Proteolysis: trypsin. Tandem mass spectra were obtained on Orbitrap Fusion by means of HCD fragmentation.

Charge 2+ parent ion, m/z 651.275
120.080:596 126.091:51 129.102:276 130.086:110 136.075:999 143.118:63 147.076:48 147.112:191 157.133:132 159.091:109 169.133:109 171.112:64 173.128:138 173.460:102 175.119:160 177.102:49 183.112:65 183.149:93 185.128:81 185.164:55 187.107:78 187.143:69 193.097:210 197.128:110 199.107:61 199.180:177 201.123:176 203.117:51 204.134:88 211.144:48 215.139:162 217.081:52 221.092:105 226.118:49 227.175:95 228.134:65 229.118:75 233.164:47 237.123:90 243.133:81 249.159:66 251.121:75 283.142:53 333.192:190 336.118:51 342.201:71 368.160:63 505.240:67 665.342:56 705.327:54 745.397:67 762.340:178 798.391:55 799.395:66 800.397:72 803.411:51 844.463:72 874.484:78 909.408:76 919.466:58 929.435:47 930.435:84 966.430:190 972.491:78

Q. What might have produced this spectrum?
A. DGYGFGAEGDWK
Confidence: near certain

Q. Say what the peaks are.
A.
imm(Y) 136.075
imm(F) 120.080
y1-18 129.102
y1 147.112
y2 333.192
y9 966.430
y7 762.340
y1-17 130.086
imm(W) 159.091
y8 909.408
y4 505.240
internal YGF 368.160
b3 336.118

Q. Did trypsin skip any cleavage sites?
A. Missed cleavages: none.